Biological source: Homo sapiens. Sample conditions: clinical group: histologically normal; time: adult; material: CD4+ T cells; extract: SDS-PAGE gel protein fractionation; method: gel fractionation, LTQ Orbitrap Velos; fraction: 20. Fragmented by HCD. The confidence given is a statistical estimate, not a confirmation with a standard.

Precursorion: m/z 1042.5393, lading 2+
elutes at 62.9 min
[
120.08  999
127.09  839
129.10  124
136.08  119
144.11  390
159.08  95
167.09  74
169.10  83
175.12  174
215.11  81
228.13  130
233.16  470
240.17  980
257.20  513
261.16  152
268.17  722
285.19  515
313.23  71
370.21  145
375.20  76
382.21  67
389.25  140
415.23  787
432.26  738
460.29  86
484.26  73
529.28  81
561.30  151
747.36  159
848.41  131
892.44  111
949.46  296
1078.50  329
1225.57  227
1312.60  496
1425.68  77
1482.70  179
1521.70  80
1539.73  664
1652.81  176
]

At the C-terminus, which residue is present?
Asparagine, i.e. N.

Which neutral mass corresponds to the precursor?
Taking the proton mass 1.00728 off the m/z and then multiplying by 2 gives 2083.064 Da.

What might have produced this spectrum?
[Carbamyl]-KLFIGGLSFETTEESLRN (almost certain)

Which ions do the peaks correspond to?
747.36 [y6], 848.41 [y7], 949.46 [y8], 1078.50 [y9], 1225.57 [y10], 1312.60 [y11], 1425.68 [y12], 1482.70 [y13], 1539.73 [y14], 1652.81 [y15], 285.19 [b2], 432.26 [b3], 1521.70 [y14-H2O], 268.17 [b2-NH3], 415.23 [b3-NH3], 144.11 [a1], 257.20 [a2], 228.13 [int IGG], 233.16 [int LF-CO], 261.16 [int LF], 375.20 [int FIGG], 120.08 [imm. F]

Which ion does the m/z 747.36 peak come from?
m/z 747.36 is due to y6, that is, the last 6 residues (EESLRN), charge 1+.